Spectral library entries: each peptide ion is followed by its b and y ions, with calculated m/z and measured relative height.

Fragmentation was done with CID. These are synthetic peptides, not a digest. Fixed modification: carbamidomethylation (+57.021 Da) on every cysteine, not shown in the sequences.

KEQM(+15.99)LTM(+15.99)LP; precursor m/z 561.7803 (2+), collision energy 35
> 229.155(11) y2
> 258.145(2) b2
> 267.123(1) b4²⁺
> 323.665(1) b5²⁺
> 374.189(3) b6²⁺
> 376.190(9) y3
> 386.203(4) b3
> 447.707(12) b7²⁺
> 477.238(13) y4
> 504.249(77) b8²⁺
> 533.239(16) b4
> 590.322(4) y5
> 646.323(16) b5
> 737.357(4) y6
> 747.371(15) b6
> 865.416(2) y7
> 894.406(29) b7
> 994.458(2) y8
> 1007.490(100) b8

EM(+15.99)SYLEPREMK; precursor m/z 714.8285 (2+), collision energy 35
> 277.085(5) b2
> 278.153(13) y2
> 364.117(3) b3
> 395.200(1) y6²⁺
> 407.196(1) y3
> 451.742(1) y7²⁺
> 527.181(2) b4
> 533.273(7) y8²⁺
> 563.297(3) y4
> 576.255(4) b9²⁺
> 640.265(19) b5
> 641.776(7) b10²⁺
> 650.307(38) y10²⁺
> 660.350(100) y5
> 769.307(10) b6
> 789.392(27) y6
> 866.360(1) b7
> 902.476(18) y7
> 1022.461(3) b8
> 1065.540(6) y8
> 1151.504(17) b9
> 1152.572(20) y9
> 1282.544(6) b10

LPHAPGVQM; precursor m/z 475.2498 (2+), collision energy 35
> 150.058(23) y1
> 210.124(1) b4²⁺
> 211.144(4) b2
> 278.117(15) y2
> 287.161(2) b6²⁺
> 336.695(2) b7²⁺
> 348.203(6) b3
> 370.181(1) y7²⁺
> 400.724(100) b8²⁺
> 419.240(46) b4
> 434.207(3) y4
> 516.293(1) b5
> 531.260(30) y5
> 573.314(2) b6
> 602.297(5) y6
> 672.383(51) b7
> 739.356(1) y7
> 800.441(79) b8
> 836.408(2) y8

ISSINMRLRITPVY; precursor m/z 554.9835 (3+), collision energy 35
> 182.081(66) y1
> 201.123(8) b2
> 281.150(1) y2
> 288.155(1) b3
> 378.202(15) y3
> 401.239(1) b4
> 431.263(1) y7²⁺
> 458.258(1) b8²⁺
> 479.250(4) y4
> 509.314(1) y8²⁺
> 515.282(1) b5
> 536.308(4) b9²⁺
> 574.834(2) y9²⁺
> 592.850(6) b10²⁺
> 643.374(47) b11²⁺
> 646.323(1) b6
> 688.398(8) y11²⁺
> 691.900(3) b12²⁺
> 731.914(100) y12²⁺
> 748.435(1) y6
> 775.430(65) y13²⁺
> 861.519(1) y7

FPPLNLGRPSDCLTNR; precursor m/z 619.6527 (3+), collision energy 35
> 175.119(1) y1
> 245.128(5) b2
> 252.150(1) y4²⁺
> 289.162(1) y2
> 332.166(1) y5²⁺
> 342.181(1) b3
> 390.210(2) y3
> 433.195(1) y7²⁺
> 448.261(1) b8²⁺
> 455.265(2) b4
> 481.722(1) y8²⁺
> 496.787(1) b9²⁺
> 503.294(1) y4
> 559.772(2) y9²⁺
> 569.308(2) b5
> 588.283(9) y10²⁺
> 597.817(9) b11²⁺
> 644.825(2) y11²⁺
> 663.324(2) y5
> 677.832(1) b12²⁺
> 682.392(1) b6
> 701.846(7) y12²⁺
> 734.374(1) b13²⁺
> 739.414(2) b7
> 758.388(4) y13²⁺
> 778.351(1) y6
> 784.898(1) b14²⁺
> 806.915(100) y14²⁺
> 855.441(2) y15²⁺
> 865.383(1) y7
> 895.515(1) b8
> 962.436(1) y8
> 992.568(1) b9
> 1118.537(1) y9
> 1402.686(1) y12

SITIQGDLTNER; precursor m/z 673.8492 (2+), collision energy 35
> 201.123(2) b2
> 302.171(14) b3
> 304.162(5) y2
> 374.185(1) y6²⁺
> 402.696(1) y7²⁺
> 415.255(12) b4
> 418.204(15) y3
> 466.725(14) y8²⁺
> 519.252(22) y4
> 523.267(12) y9²⁺
> 543.314(16) b5
> 573.791(64) y10²⁺
> 600.335(5) b6
> 630.333(1) y11²⁺
> 632.336(20) y5
> 715.362(6) b7
> 747.363(13) y6
> 804.385(100) y7
> 828.446(7) b8
> 929.494(5) b9
> 932.443(81) y8
> 1043.537(5) b10
> 1045.527(14) y9
> 1146.575(18) y10
> 1172.579(4) b11

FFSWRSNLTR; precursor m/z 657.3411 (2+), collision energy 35
> 276.167(12) y2
> 295.144(22) b2
> 373.717(6) y6²⁺
> 382.176(15) b3
> 389.251(9) y3
> 463.219(3) b7²⁺
> 466.757(21) y7²⁺
> 503.294(18) y4
> 510.273(29) y8²⁺
> 519.761(4) b8²⁺
> 568.255(5) b4
> 570.285(7) b9²⁺
> 583.807(23) y9²⁺
> 590.326(100) y5
> 724.357(36) b5
> 746.427(4) y6
> 811.389(10) b6
> 925.432(20) b7
> 932.506(2) y7
> 1019.538(5) y8
> 1038.516(35) b8
> 1139.563(78) b9
> 1166.607(4) y9

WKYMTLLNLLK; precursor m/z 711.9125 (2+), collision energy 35
> 260.197(2) y2
> 315.182(14) b2
> 355.670(1) b5²⁺
> 357.250(1) y6²⁺
> 373.281(1) y3
> 412.212(1) b6²⁺
> 473.294(1) y8²⁺
> 478.245(15) b3
> 487.324(7) y4
> 582.318(1) b9²⁺
> 600.408(8) y5
> 609.285(6) b4
> 618.873(7) y10²⁺
> 814.540(16) y7
> 823.417(3) b6
> 936.501(5) b7
> 945.580(32) y8
> 1050.544(2) b8
> 1108.643(100) y9
> 1163.628(4) b9
> 1236.738(1) y10
> 1276.712(5) b10

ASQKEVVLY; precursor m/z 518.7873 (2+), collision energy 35
> 159.076(1) b2
> 182.081(34) y1
> 208.119(1) b4²⁺
> 287.135(1) b3
> 295.165(50) y2
> 322.174(1) b6²⁺
> 371.708(8) b7²⁺
> 394.234(13) y3
> 428.250(73) b8²⁺
> 439.753(14) y7²⁺
> 483.269(3) y8²⁺
> 493.302(2) y4
> 544.273(2) b5
> 622.345(2) y5
> 643.341(24) b6
> 742.409(83) b7
> 750.440(5) y6
> 855.493(100) b8
> 878.498(3) y7
> 965.530(1) y8

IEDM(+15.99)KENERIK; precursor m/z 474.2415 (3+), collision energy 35
> 147.113(1) y1
> 208.653(1) y3²⁺
> 243.134(11) b2
> 260.197(1) y2
> 273.174(1) y4²⁺
> 317.149(1) b5²⁺
> 330.195(3) y5²⁺
> 358.161(3) b3
> 381.671(1) b6²⁺
> 394.717(1) y6²⁺
> 416.298(2) y3
> 438.692(1) b7²⁺
> 458.764(2) y7²⁺
> 503.213(1) b8²⁺
> 505.196(1) b4
> 532.282(16) y8²⁺
> 545.341(1) y4
> 581.264(13) b9²⁺
> 589.795(100) y9²⁺
> 633.291(1) b5
> 637.806(2) b10²⁺
> 654.317(68) y10²⁺
> 659.383(3) y5
> 762.334(1) b6
> 788.426(1) y6
> 876.377(1) b7
> 916.521(1) y7
> 1005.419(1) b8
> 1161.521(1) b9

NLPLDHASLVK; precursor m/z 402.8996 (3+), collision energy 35
> 147.113(1) y1
> 228.134(10) b2
> 246.181(1) y2
> 259.171(1) y5²⁺
> 325.187(1) b3
> 327.700(2) y6²⁺
> 385.214(2) y7²⁺
> 438.271(1) b4
> 441.756(1) y8²⁺
> 446.297(1) y4
> 481.259(1) b9²⁺
> 490.282(100) y9²⁺
> 517.334(1) y5
> 530.793(1) b10²⁺
> 546.824(1) y10²⁺
> 553.298(1) b5
> 654.393(1) y6
> 769.420(1) y7
> 961.510(1) b9